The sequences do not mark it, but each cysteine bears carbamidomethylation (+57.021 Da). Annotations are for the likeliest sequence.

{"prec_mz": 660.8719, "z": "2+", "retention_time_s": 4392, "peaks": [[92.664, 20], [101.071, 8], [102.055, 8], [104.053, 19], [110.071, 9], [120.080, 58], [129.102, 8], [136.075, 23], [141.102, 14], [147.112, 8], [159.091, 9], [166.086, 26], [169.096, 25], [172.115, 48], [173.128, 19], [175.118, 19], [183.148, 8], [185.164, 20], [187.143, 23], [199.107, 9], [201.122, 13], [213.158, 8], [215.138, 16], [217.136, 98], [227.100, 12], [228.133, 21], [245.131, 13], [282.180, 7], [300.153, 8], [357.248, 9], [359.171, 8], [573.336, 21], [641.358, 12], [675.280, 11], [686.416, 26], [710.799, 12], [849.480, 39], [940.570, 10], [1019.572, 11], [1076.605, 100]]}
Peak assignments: 175.12 [y1 +R], 573.34 [y5], 686.42 [y6 +L], 849.48 [y7 +Y], 1076.61 [y10 +GGL], 245.13 [b2 +MI], 359.17 [b4 +GG], 217.14 [a2], 185.16 [int(LV-CO)], 213.16 [int(LV)], 228.13 [int(IGG)], 300.15 [int(LGE)], 102.06 [immonium E], 104.05 [immonium M], 136.08 [immonium Y]
Leading candidate: MIGGLYLGELVR (0.99)
Explained intensity: 51%
Backbone bonds with an ion: 6 of 11
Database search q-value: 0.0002
Protein match: Hexokinase-3 (HK3, P52790)
Location: 309-320
Taxon: Homo sapiens
Neutral mass: 1319.729 Da
Residues whose order the peaks leave open: M1-I2, G8-V11

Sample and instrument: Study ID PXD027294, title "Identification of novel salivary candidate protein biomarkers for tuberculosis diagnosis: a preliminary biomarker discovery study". Taxonomy: Homo sapiens. The sample: material: saliva. The enzyme used for digestion was trypsin. The mass spectrometer used was Q Exactive, with HCD as the fragmentation method.